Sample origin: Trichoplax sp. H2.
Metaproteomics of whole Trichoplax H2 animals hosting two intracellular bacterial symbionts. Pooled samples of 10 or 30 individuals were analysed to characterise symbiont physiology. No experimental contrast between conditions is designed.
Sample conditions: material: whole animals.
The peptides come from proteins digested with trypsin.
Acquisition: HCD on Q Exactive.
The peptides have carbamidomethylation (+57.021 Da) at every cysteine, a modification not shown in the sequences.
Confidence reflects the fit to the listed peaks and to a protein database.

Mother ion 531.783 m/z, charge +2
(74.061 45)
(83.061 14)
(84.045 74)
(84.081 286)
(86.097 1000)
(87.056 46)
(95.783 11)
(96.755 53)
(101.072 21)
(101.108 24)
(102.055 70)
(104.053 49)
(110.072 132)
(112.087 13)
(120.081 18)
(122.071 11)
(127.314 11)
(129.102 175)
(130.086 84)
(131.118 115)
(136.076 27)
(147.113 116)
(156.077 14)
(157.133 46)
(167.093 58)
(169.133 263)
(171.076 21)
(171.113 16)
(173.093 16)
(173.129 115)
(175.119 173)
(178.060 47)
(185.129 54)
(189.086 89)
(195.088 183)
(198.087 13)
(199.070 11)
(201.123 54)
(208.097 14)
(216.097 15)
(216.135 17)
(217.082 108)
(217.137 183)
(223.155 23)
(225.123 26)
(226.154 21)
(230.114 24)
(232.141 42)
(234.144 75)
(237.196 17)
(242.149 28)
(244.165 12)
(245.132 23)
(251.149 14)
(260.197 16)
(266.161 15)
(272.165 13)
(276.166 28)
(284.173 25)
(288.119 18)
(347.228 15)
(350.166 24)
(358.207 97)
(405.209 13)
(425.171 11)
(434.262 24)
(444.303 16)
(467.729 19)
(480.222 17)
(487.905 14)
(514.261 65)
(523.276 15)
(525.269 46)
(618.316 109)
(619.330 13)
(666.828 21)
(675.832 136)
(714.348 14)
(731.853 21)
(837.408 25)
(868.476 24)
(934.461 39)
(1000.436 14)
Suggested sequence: GHGTLYSLSK
Confidence: fairly confident, 95%
Other possibilities: -
Modifications: none; Formula: C47H75N13O15; Calculated mass: 1061.5506 Da; Bonds covered: 5 of 9; From protein: Regucalcin (TRIADDRAFT_54463, B3RS39); Location: 162-171; Precursor neutral mass: 1061.551 Da; Residues whose order the peaks leave open: G1-H2, G3-Y6
Ions assigned:
- 74.061: imm T
- 84.081: imm K-NH3
- 86.097: imm L/I
- 101.108: imm K
- 110.072: imm H
- 129.102: y1-H2O
- 130.086: y1-NH3
- 136.076: imm Y
- 147.113: y1
- 167.093: a2
- 195.088: b2
- 216.135: y2-H2O
- 234.144: y2
- 347.228: y3
- 434.262: y4
- 868.476: y8